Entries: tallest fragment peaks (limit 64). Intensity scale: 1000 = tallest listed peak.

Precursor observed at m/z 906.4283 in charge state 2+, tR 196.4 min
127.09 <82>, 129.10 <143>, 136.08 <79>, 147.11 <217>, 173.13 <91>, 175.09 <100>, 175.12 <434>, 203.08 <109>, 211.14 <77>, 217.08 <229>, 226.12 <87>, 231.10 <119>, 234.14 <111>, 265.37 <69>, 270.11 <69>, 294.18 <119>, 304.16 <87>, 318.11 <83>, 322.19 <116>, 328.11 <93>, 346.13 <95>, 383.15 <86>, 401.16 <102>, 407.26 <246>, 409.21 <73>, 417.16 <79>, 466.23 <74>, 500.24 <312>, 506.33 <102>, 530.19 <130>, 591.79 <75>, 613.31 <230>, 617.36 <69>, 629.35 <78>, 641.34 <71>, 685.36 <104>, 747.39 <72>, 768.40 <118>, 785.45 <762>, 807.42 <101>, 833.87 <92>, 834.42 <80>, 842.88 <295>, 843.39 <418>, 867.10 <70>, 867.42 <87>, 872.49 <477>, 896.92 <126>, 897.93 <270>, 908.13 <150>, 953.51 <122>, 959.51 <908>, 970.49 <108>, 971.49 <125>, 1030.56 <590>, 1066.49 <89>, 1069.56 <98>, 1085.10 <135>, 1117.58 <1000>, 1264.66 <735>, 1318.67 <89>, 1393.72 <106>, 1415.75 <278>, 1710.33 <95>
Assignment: AMDTEFSASSPASLLER
Confidence in the match: very high, 99%
Elemental formula: C76H122N20O29S
Explained intensity: 53%
Order taken from the database: A1-M2, P11-A12, S13-L15
Peak annotations: 175.12 y1 +R, 304.16 y2 +E, 617.36 y5 +SLL, 785.45 y7 +PA, 872.49 y8 +S, 959.51 y9 +S, 1030.56 y10 +A, 1117.58 y11 +S, 1264.66 y12 +F, 1393.72 y13 +E, 203.08 b2 +AM, 318.11 b3 +D, 530.19 b5-H2O, 175.09 a2, 897.93 prec-NH3²⁺, 217.08 int DT, 231.10 int TE, 328.11 int DTE-H2O, 346.13 int DTE

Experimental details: The sample originates from Homo sapiens. The sample: strain: K562; treatment: none (nuclear proteome); extract: nuclear extract, FASP digest; method: label-free, SAX fractionation; fraction: SAX pH 8. Frag. method: HCD.